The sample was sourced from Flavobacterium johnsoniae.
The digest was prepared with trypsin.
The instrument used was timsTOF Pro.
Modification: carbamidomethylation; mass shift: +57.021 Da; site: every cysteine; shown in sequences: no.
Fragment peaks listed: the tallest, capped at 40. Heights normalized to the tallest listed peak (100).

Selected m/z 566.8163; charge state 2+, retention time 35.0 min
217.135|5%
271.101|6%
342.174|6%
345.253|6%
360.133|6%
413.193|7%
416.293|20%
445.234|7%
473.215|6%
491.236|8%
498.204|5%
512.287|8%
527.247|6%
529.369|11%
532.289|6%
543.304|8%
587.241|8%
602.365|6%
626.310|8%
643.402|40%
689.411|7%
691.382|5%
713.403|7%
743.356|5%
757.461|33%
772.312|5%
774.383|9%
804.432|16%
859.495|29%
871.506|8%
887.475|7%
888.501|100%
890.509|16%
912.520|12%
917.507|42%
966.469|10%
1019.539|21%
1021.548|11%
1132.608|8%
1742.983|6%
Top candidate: LMMNNIAVVK
Est. probability: 99%
Molecular formula: C49H89N13O13S2
Theoretical neutral mass: 1131.6144 Da
Explained intensity: 46%
Backbone bonds with an ion: 7 of 9
From protein: Candidate beta-glycosyltransferase Glycosyltransferase family 2 (Fjoh_0343, A5FN38)
Labelled peaks: 888.501: y8, 643.402: y6, 757.461: y7, 1019.539: y9, 416.293: y4, 529.369: y5, 587.241: b5-NH3, 360.133: MNN internal, 345.253: y3, 217.135: a2